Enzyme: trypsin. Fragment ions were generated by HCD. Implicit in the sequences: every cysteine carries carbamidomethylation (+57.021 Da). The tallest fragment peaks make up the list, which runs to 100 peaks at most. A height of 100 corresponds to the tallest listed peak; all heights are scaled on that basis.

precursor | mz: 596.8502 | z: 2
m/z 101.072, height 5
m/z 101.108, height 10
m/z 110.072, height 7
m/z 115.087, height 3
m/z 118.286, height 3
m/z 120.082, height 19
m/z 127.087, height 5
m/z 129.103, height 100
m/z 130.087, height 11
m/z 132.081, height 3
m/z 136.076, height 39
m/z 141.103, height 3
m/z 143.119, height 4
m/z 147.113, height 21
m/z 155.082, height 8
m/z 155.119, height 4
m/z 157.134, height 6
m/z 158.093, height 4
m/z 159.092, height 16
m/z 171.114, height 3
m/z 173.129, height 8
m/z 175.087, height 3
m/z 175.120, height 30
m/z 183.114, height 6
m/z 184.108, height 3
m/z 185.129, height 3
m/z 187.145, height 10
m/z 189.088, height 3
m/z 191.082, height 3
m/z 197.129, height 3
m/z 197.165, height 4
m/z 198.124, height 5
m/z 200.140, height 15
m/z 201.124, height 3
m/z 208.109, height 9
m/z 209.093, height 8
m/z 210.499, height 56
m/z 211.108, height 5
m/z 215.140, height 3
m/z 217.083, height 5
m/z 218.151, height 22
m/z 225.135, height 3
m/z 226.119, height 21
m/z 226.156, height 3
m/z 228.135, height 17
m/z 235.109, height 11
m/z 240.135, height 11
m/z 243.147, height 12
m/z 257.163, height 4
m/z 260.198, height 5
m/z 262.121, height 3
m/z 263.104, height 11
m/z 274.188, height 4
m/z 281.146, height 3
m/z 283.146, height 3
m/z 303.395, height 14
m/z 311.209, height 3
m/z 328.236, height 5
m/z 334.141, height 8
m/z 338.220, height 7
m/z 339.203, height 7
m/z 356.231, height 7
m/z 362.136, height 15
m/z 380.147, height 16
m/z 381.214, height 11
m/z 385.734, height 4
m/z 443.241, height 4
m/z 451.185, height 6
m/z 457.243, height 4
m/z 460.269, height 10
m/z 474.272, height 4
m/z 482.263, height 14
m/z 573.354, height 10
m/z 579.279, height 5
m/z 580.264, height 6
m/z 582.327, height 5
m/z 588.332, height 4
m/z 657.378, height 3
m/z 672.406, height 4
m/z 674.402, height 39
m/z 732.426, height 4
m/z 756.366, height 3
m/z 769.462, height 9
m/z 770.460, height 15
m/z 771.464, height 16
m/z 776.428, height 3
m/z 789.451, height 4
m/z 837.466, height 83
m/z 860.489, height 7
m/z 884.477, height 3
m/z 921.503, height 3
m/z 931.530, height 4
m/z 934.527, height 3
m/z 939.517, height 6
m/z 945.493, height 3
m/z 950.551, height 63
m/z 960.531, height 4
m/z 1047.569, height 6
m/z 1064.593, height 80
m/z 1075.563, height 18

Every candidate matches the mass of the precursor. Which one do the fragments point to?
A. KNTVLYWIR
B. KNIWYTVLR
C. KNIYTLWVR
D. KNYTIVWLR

Choice C, KNIYTLWVR.

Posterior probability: 0.99
Marked peaks: 101.108 is a(1)+, 136.076 is imm(Y), 158.093 is y(1)-NH3+, 159.092 is imm(W), 175.120 is y(1)+, 187.145 is int. TL-CO, 197.129 is int. TL-H2O, 200.140 is int. NI-CO, 215.140 is int. TL, 225.135 is b(2)-H2O+, 226.119 is b(2)-NH3+, 228.135 is int. NI, 243.147 is b(2)+, 257.163 is y(2)-NH3+, 274.188 is y(2)+, 328.236 is a(3)+, 338.220 is b(3)-H2O+, 339.203 is b(3)-NH3+, 356.231 is b(3)+, 443.241 is y(3)-NH3+, 460.269 is y(3)+, 573.354 is y(4)+, 588.332 is precursor-NH3++, 657.378 is y(5)-NH3+, 674.402 is y(5)+, 837.466 is y(6)+, 950.551 is y(7)+, 1047.569 is y(8)-NH3+, 1064.593 is y(8)+